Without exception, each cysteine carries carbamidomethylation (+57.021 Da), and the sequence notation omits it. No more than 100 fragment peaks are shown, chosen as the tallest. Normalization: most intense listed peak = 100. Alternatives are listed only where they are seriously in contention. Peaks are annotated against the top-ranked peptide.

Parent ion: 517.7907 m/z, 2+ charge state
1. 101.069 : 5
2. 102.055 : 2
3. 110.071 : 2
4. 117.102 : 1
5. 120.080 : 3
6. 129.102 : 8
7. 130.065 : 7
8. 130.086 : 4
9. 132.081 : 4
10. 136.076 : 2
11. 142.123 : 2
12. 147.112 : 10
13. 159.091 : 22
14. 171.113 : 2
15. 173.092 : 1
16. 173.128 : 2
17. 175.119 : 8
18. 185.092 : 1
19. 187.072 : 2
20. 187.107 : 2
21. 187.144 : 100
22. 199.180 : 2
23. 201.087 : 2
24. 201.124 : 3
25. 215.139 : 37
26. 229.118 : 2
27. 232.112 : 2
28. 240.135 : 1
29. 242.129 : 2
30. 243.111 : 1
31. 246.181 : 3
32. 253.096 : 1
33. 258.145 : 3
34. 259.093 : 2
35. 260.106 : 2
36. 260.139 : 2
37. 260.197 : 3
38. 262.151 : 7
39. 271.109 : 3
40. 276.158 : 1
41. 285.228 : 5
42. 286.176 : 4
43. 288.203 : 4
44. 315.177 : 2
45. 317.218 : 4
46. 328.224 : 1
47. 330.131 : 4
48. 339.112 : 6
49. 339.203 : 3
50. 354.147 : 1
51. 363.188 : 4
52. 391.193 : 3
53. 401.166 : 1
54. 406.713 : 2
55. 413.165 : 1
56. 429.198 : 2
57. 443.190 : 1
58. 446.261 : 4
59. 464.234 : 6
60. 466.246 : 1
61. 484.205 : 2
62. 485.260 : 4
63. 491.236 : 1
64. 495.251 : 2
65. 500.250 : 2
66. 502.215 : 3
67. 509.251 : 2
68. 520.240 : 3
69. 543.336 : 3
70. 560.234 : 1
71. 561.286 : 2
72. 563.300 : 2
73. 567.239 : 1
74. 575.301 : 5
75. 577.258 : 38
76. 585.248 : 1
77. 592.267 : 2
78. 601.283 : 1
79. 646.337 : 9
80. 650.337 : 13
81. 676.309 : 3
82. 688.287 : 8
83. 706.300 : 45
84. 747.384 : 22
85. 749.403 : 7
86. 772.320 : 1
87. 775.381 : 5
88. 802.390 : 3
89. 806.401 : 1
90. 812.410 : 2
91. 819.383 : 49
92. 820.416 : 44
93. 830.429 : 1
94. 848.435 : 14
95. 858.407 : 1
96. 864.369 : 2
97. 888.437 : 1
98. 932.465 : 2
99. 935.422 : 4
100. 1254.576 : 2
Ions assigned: 147.112 -> y1; 276.158 -> y2; 363.188 -> y3; 464.234 -> y4; 563.300 -> y5; 650.337 -> y6; 749.403 -> y7; 215.139 -> b2; 286.176 -> b3; 129.102 -> y1-H2O; 130.086 -> y1-NH3; 258.145 -> y2-H2O; 187.144 -> a2; 102.055 -> imm(E)
Peptide candidates:
- TIAVSVTSEK, probability 0.99
Formula: C44H79N11O17; Theoretical neutral mass: 1033.5655 Da; Precursor mass error: +1.3 ppm; Share of listed intensity explained: 31%; Bonds covered: 8 of 9; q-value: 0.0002
Probably co-isolated: TLLEGEESR (2+, m/z 517.26): 175.119 -> y1; 262.151 -> y2; 328.224 -> b3; 391.193 -> y3; 520.240 -> y4; 577.258 -> y5; 706.300 -> y6; 819.383 -> y7; 932.465 -> y8

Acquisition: Digestion of the proteins employed trypsin. Data were collected on Orbitrap Fusion Lumos.